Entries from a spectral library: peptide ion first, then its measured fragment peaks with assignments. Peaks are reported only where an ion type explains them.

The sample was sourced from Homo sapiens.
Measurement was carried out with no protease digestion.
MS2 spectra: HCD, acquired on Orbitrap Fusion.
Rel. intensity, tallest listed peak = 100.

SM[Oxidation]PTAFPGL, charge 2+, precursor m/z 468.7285
86.0962 35 imm(L/I)
120.0805 23 imm(F)
127.0863 5 internal-PG-CO
132.1017 16 y1
155.0813 21 internal-PG
171.1127 5 y2-H2O
173.0920 3 internal-TA
181.0970 13 internal-PT-H2O
189.1232 7 y2
199.1076 8 internal-PT
235.0747 23 b2
245.1279 2 internal-FP
252.1342 16 internal-PTA-H2O
270.1448 11 internal-PTA
286.1762 100 y3
415.1653 5 b4-H2O
417.2136 10 internal-PTAF
433.1727 3 b4
433.2443 10 y4
440.2141 2 b5-CH4SO
459.7234 2 precursor-H2O^2
486.2016 11 b5-H2O
504.2120 12 b5
587.2826 14 b6-CH4SO
623.2864 4 a6
633.2701 20 b6-H2O
651.2806 55 b6
702.3817 14 y7
748.3307 2 b7
805.3535 9 b8
How sure: 0.99

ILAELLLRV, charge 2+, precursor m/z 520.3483
86.0963 81 imm(L/I)
102.0548 1 imm(E)
118.0861 2 y1
157.1335 2 internal-LA-CO
173.0921 2 internal-AE-CO
185.1285 4 internal-LA
199.1805 45 a2
201.0869 8 internal-AE
215.1389 2 internal-EL-CO
227.1754 33 b2
243.1340 2 internal-EL
257.1609 3 y2-NH3
274.1874 6 y2
298.2128 6 b3
314.1713 12 internal-LAE
356.2180 1 internal-ELL
370.2447 2 y3-NH3
387.2718 10 y3
399.2605 3 a4
427.2553 9 b4
461.8079 36 b8^2
500.3557 15 y4
511.3424 1 precursor-H2O^2
540.3397 4 b5
613.4396 19 y5
653.4225 4 b6
724.4697 2 y6-H2O
742.4819 20 y6
766.5066 3 b7
813.5186 100 y7
922.6068 2 b8
926.6025 16 y8
How sure: 0.99

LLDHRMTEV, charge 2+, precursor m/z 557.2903
84.0443 5 imm(E-H2O)
86.0963 100 imm(L/I)
102.0548 5 imm(E)
110.0712 20 imm(H)
112.0869 4 imm(R-NH3)
118.0862 6 y1
199.1807 39 a2
203.1025 2 internal-TE-CO
225.0983 4 internal-DH-CO
227.1757 10 b2
229.1185 11 y2-H2O
231.0977 4 internal-TE
253.0932 7 internal-DH
294.1675 6 internal-HR
342.2026 3 b3
386.6927 7 y6^2
409.1944 4 internal-DHR
425.2224 3 b7-H2O^2
434.2291 5 b7^2
435.2013 3 y7-H2O^2
444.2060 14 y7^2
479.2616 2 b4
489.7455 2 b8-H2O^2
491.7421 3 y8-H2O^2
498.7502 16 b8^2
500.7479 14 y8^2
526.2569 3 internal-HRMT
548.2862 7 precursor-H2O^2
618.2921 3 y5-NH3
635.3174 10 y5
635.3660 2 b5
754.3669 3 y6-H2O
755.3548 3 y6-NH3
766.4017 4 b6
772.3761 60 y6
867.4507 2 b7
869.3923 4 y7-H2O
870.3815 3 y7-NH3
887.4033 58 y7
996.4916 4 b8
1000.4860 11 y8
How sure: 0.99

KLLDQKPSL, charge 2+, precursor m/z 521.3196
84.0443 23 imm(Q-NH3)
84.0807 100 imm(K-NH3)
86.0964 64 imm(L/I)
101.0709 17 imm(Q)
101.1073 8 a1
132.1019 12 y1
219.1342 9 y2
316.1871 21 y3
470.2979 15 b4
512.8071 8 precursor-NH3^2
572.3412 17 y5
687.3679 9 y6
726.4509 11 b6
800.4563 13 y7
913.5347 12 y8
How sure: 0.99

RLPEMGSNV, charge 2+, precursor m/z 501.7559
86.0964 30 imm(L/I)
87.0552 26 imm(N)
104.0528 31 imm(M)
112.0869 10 imm(R-NH3)
118.0862 56 y1
215.1029 15 y2-NH3
227.1030 11 internal-PE
232.1295 27 y2
242.1978 16 a2
253.1663 10 b2-NH3
270.1929 40 b2
342.6789 12 b6^2
434.2114 19 b8-H2O^2
443.2167 18 b8^2
468.2933 26 a4
492.7510 43 precursor-H2O^2
493.2458 56 precursor-NH3^2
496.2886 100 b4
507.2241 9 y5
599.3340 14 a5
627.3292 55 b5
656.3556 11 a6
684.3503 48 b6
733.3196 15 y7
743.3875 21 a7
753.3713 26 b7-H2O
771.3824 55 b7
857.4297 12 a8
868.3998 11 b8-NH3
885.4249 67 b8
How sure: 0.99